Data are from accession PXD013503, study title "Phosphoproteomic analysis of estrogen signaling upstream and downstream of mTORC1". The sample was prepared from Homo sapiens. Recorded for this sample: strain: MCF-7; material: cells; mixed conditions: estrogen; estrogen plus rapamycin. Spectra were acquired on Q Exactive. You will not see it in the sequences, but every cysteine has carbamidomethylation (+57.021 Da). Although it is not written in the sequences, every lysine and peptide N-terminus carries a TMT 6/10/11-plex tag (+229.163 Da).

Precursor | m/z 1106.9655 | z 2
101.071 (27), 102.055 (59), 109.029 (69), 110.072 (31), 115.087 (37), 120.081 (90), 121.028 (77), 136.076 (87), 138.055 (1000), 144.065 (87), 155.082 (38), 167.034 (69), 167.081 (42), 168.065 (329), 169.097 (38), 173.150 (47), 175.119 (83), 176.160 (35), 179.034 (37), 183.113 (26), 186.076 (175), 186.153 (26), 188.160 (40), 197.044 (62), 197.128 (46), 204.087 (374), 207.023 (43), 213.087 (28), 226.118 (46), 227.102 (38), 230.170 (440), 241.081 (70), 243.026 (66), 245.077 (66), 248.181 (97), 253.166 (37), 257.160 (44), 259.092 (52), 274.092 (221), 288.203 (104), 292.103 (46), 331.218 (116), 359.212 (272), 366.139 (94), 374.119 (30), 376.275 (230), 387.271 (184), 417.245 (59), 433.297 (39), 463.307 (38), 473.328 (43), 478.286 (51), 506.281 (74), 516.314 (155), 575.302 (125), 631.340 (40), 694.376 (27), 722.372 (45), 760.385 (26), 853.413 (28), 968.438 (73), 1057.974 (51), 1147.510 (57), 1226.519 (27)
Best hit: EFS[Phospho]FMDEEEEDEIRV, very strong
Mods: phosphorylation on S3 | Formula: C89[13C]4H139N19[15N]O38PS | Calculated mass: 2211.9122 Da | Bond coverage: 7 of 14 | Observed mass: 2211.916 Da | Stretches of unproven order: S3-D6, I13-V15
Labelled peaks: 230.17: intact tag, 359.21: b1, 387.27: y3, 516.31: y4, 575.30: b3-H3PO4, 331.22: a1, 120.08: immonium F, 506.28: b2, 968.44: b6-H3PO4, 102.06: immonium E, 1147.51: y9, 1057.97: precursor-H3PO4++, 478.29: a2, 722.37: b4-H3PO4, 257.16: y2-NH3, 631.34: y5, 374.12: int DEE, 853.41: b5-H3PO4, 1226.52: b8-H3PO4, 760.39: y6